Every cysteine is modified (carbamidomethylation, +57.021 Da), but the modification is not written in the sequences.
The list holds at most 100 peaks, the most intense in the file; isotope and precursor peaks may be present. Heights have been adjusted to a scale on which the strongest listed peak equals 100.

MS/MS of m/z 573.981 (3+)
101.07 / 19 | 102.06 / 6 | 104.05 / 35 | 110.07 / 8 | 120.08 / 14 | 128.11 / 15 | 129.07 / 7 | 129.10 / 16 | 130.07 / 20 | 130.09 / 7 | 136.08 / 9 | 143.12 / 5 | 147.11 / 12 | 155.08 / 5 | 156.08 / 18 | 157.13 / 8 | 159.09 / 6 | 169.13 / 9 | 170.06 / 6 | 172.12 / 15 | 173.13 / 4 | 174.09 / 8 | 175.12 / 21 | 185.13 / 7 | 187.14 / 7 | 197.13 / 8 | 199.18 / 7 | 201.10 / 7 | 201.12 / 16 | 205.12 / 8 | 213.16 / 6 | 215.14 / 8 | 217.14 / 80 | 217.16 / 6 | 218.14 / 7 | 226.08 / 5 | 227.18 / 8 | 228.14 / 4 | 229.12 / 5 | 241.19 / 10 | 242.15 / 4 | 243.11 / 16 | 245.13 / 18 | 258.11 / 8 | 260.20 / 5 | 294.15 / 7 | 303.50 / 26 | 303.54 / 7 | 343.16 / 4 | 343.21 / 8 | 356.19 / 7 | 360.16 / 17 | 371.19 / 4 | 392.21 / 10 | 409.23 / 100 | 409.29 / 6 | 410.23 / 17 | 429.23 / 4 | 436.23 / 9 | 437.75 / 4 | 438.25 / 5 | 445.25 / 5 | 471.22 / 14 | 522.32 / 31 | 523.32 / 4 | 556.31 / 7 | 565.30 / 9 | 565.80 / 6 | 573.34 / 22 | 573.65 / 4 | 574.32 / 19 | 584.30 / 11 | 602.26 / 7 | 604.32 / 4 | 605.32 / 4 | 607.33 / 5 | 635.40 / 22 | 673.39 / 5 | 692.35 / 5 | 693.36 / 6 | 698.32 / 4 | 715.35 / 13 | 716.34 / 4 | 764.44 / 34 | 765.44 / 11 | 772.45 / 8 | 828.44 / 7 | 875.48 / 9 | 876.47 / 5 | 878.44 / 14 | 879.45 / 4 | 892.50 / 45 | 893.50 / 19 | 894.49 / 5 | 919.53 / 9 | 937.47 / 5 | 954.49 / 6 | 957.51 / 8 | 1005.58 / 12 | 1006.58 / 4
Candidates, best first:
* MLDINQIQEIIPHR (99%)
Modified residues: none
Chemical formula: C75H126N22O22S
Monoisotopic mass: 1718.9138 Da
Explained intensity: 57%
Bonds covered: 9 of 13
Stretches of unproven order: M1-L2, I4-Q6, P12-H13
Annotated peaks:
- 175.12: y1
- 409.23: y3
- 205.12: y3(2+)
- 522.32: y4
- 635.40: y5
- 764.44: y6
- 892.50: y7
- 1005.58: y8
- 245.13: b2
- 360.16: b3
- 715.35: b6
- 828.44: b7
- 392.21: y3-NH3
- 875.48: y7-NH3
- 437.75: y7-H2O(2+)
- 438.25: y7-NH3(2+)
- 698.32: b6-NH3
- 217.14: a2
- 199.18: II-CO internal
- 201.12: LD-CO internal
- 227.18: II internal
- 228.14: IN internal
- 229.12: LD internal
- 242.15: QI internal
- 243.11: NQ internal
- 258.11: QE internal
- 343.16: DIN internal
- 356.19: INQ internal
- 371.19: IQE internal
- 471.22: DINQ internal
- 101.07: imm(Q)
- 102.06: imm(E)
- 104.05: imm(M)
- 110.07: imm(H)
- 218.14: a2 isotope
- 410.23: y3 isotope
- 523.32: y4 isotope
- 765.44: y6 isotope
- 876.47: y7-NH3 isotope
- 893.50: y7 isotope

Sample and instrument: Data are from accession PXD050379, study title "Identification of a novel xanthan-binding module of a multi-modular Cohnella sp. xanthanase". The sample comes from Cohnella sp. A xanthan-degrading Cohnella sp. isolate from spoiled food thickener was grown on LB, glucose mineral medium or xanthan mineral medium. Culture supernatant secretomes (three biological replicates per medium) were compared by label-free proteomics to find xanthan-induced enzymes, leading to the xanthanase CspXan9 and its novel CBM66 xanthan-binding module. Sample details: strain: 56 VKM B-36720; genome: JAZDQE000000000; material: culture supernatant (secretome); extract: in-gel tryptic digest. For digestion, trypsin was used. Peptides were fragmented with HCD and the spectra were recorded on Q Exactive HF.